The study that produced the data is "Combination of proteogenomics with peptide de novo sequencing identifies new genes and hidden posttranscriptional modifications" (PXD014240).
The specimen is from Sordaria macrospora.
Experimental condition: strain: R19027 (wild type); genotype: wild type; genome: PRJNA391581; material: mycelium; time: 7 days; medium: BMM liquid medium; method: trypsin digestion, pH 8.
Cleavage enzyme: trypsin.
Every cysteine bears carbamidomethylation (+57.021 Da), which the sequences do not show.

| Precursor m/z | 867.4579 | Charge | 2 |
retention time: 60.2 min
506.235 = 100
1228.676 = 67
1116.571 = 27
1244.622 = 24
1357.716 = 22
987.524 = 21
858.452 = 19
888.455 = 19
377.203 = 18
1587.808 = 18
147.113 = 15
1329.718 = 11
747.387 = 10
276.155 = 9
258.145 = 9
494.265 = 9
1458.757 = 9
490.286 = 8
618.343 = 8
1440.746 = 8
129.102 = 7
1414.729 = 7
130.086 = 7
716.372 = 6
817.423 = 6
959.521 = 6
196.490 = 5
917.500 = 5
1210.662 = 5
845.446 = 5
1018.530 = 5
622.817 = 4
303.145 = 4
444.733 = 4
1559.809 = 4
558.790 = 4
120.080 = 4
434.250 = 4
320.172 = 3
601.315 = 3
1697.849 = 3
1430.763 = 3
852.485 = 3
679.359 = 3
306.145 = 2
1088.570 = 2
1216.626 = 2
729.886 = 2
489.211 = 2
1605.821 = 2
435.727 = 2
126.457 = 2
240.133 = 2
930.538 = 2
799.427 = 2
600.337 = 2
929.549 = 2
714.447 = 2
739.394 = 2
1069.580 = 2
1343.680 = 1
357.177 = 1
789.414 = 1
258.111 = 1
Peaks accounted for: 147.113 y(1) | 276.155 y(2) | 377.203 y(3) | 490.286 y(4) | 618.343 y(5) | 747.387 y(6) | 917.500 y(8) | 1018.530 y(9) | 1228.676 y(11) | 1414.729 y(13) | 320.172 b(2) | 506.235 b(4) | 716.372 b(6) | 817.423 b(7) | 888.455 b(8) | 444.733 b(8)++ | 987.524 b(9) | 494.265 b(9)++ | 1116.571 b(10) | 558.790 b(10)++ | 1244.622 b(11) | 622.817 b(11)++ | 1357.716 b(12) | 679.359 b(12)++ | 1458.757 b(13) | 729.886 b(13)++ | 1587.808 b(14) | 129.102 y(1)-H2O | 130.086 y(1)-NH3 | 258.145 y(2)-H2O | 600.337 y(5)-H2O | 601.315 y(5)-NH3 | 1210.662 y(11)-H2O | 303.145 b(2)-NH3 | 489.211 b(4)-NH3 | 435.727 b(8)-H2O++ | 1440.746 b(13)-H2O | 1088.570 a(10) | 1216.626 a(11) | 1329.718 a(12) | 1430.763 a(13) | 1559.809 a(14) | 858.452 prec-H2O++ | 357.177 int(VEQ)
Suggested sequence: YRADPLTAVEQLTEK, probability 0.99
PTMs: none; Chemical formula: C76H124N20O26; Calculated mass: 1732.8996 Da; Backbone bonds with an ion: 11 of 14; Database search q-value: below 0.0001; Order not shown by the fragments: Y1-R2, A3-D4, P5-L6